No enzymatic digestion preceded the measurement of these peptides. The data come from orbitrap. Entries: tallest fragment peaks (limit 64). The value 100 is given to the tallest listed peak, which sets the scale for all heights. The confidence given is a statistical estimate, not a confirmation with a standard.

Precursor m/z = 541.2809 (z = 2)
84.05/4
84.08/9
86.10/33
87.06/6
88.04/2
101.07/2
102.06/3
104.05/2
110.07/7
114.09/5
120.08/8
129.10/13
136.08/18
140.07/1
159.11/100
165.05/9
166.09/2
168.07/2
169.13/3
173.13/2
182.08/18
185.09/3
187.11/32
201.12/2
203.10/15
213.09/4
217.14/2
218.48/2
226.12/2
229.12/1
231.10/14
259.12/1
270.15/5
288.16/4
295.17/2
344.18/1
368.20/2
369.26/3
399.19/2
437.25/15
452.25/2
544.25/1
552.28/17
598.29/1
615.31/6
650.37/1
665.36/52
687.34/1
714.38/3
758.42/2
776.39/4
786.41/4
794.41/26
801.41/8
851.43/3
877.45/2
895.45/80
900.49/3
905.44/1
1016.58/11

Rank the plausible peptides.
{"SVTELDRVY": "very high"}

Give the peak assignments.
182.08  y1
437.25  y3
552.28  y4
665.36  y5
794.41  y6
895.45  y7
187.11  b2
288.16  b3
801.41  b7
776.39  y6-H2O
877.45  y7-H2O
270.15  b3-H2O
399.19  b4-H2O
159.11  a2
173.13  int VT-CO
201.12  int VT
203.10  int TE-CO
213.09  int TE-H2O
229.12  int LD
231.10  int TE
344.18  int TEL
84.05  immonium E-H2O
86.10  immonium L/I
88.04  immonium D
102.06  immonium E
136.08  immonium Y

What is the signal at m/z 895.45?
The peak at m/z 895.45 is y7: the last 7 residues (TELDRVY), charge 1+.

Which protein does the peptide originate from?
Programmed cell death 6-interacting protein (PDCD6IP, Q8WUM4), residues 600 to 608.

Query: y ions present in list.
y1, y3, y4, y5, y6 and y7.